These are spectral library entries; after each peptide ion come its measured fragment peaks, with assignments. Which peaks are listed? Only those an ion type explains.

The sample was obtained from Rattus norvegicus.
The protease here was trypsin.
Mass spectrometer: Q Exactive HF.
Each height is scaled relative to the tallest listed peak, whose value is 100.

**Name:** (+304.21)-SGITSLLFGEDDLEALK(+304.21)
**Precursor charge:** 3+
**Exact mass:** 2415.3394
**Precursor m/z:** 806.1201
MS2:
120.081;51 = F immonium,305.215;15 = tag ion,417.126;7 = int(GEDD),
451.320;100 = y1,562.353;16 = b3,564.404;48 = y2,
635.442;54 = y3,663.400;13 = b4,732.422;46 = b5-H2O,
750.433;40 = b5,764.485;36 = y4,845.505;50 = b6-H2O,
863.516;40 = b6,864.519;44 = b6 M+1,877.569;7 = y5,
976.602;23 = b7
Confidence: 0.99

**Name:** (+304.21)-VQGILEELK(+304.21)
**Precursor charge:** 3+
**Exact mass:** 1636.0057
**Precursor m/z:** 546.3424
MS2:
215.139;10 = int(LE-CO),231.098;3 = int(EE-CO),241.082;6 = int(EE-H2O),
243.134;14 = int(LE),259.092;7 = int(EE),305.214;14 = tag ion,
372.176;3 = int(LEE),376.288;4 = a1,404.282;18 = b1,
451.320;100 = y1,532.342;19 = b2,564.404;48 = y2,
589.363;93 = b3,674.452;24 = a4,675.436;5 = y3-H2O,
693.447;21 = y3,702.447;91 = b4,804.479;6 = y4-H2O,
815.530;23 = b5,822.489;16 = y4,935.573;5 = y5,
944.574;10 = b6,1073.618;8 = b7
Confidence: 0.99

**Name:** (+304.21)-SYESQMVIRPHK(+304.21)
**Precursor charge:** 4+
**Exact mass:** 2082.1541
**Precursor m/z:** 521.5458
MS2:
110.071;7 = H immonium,136.076;32 = Y immonium,216.098;9 = int(SQ),
305.214;8 = tag ion,364.252;4 = a1,369.261;4 = int(VIR),
392.246;48 = b1,451.320;14 = y1,500.302;3 = int(MVIR),
527.313;17 = a2,537.299;9 = b2-H2O,555.310;71 = b2,
588.379;5 = y2,656.357;11 = a3,684.352;68 = b3,
685.432;23 = y3,743.389;4 = a4,753.374;17 = b4-H2O,
771.384;20 = b4,824.505;3 = y4-NH3,841.533;10 = y4,
871.449;3 = a5,881.430;6 = b5-H2O,899.443;15 = b5,
954.617;43 = y5,1053.685;70 = y6,1167.701;3 = y7-NH3,
1184.725;100 = y7,1295.758;41 = y8-NH3,1312.784;25 = y8,
1382.791;14 = y9-NH3,1399.817;24 = y9,1510.843;4 = y10-H2O,
1528.860;4 = y10
Confidence: 0.99